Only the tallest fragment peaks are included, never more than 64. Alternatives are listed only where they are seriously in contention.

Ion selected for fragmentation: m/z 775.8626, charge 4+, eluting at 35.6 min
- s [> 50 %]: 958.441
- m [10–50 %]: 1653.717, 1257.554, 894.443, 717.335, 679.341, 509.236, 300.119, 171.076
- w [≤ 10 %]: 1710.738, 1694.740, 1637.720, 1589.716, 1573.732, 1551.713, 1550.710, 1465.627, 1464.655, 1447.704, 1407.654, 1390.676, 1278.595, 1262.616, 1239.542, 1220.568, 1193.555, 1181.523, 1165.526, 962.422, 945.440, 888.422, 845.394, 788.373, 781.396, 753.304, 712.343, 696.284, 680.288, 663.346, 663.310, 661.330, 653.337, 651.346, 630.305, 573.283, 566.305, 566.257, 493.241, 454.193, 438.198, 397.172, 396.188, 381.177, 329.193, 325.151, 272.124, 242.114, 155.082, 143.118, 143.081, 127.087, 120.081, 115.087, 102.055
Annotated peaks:
* 329.193 = y3 +GPR
* 573.283 = y5 +PM(+15.99)
* 630.305 = y6 +G
* 717.335 = y7 +S
* 788.373 = y8 +A
* 845.394 = y9 +G
* 958.441 = y10 +P(+15.99)
* 1257.554 = y13 +P(+15.99)GE
* 1653.717 = y17
* 1710.738 = y18 +G
* 679.341 = b8
* 1262.616 = b14
* 1390.676 = b15 +Q
* 1447.704 = b16 +G
* 566.305 = y6-64
* 653.337 = y7-64
* 781.396 = y9-64
* 894.443 = y10-64
* 1193.555 = y13-64
* 1239.542 = y13-18
* 1589.716 = y17-64
* 661.330 = b8-18
* 143.118 = a2
* 651.346 = a8
* 1550.710 = parent^2+
* 127.087 = GP-28 internal
* 143.081 = P(+15.99)G-28 internal
* 155.082 = GP internal
* 171.076 = P(+15.99)G internal
* 242.114 = P(+15.99)GA internal
* 300.119 = P(+15.99)GE internal
* 325.151 = GPP(+15.99)G internal
* 381.177 = P(+15.99)GPP(+15.99) internal
* 396.188 = QGPP(+15.99) internal
* 397.172 = PP(+15.99)GE internal
* 438.198 = P(+15.99)GPP(+15.99)G internal
* 493.241 = PP(+15.99)GAPG internal
* 509.236 = P(+15.99)GPP(+15.99)GA internal
* 102.055 = imm. E
* 120.081 = imm. F
Best match: GLP(+15.99)GPP(+15.99)GAPGPQGFQGPP(+15.99)GEP(+15.99)GEP(+15.99)GASGPM(+15.99)GPR
Est. probability: 35%
Precursor neutral mass: 3099.421 Da

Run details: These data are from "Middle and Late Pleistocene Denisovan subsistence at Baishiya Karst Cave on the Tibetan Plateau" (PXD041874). Experimental condition: material: bone; setting: modern reference specimen. Proteolysis: trypsin. Spectra were acquired on Orbitrap Exploris 480.